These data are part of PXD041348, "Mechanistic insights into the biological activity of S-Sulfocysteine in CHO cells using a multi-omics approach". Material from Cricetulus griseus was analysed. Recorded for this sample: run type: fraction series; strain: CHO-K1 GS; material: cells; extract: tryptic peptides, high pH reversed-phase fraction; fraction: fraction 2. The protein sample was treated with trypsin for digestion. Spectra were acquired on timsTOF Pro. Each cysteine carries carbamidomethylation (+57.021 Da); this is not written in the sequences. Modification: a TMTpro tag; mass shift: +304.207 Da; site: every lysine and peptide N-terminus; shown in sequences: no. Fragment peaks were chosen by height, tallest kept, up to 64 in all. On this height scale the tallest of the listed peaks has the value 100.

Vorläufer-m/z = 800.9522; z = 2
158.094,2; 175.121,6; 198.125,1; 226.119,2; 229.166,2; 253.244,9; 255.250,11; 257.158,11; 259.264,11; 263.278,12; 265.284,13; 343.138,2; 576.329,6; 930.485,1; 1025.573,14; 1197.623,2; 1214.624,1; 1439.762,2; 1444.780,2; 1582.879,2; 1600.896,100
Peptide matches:
1) VGDPQELNGIVR - good
PTMs: only the fixed ones
Mass error: -0.4 ppm
Explained intensity: 69%
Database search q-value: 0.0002
Interpreted peaks: {"175.121": "y1 +R", "1025.573": "y9", "1197.623": "y11 +GD", "576.329": "b3 +VGD", "930.485": "b6 +PQE", "1214.624": "b9 +LNG", "158.094": "y1-NH3", "257.158": "y2-NH3", "1600.896": "precursor"}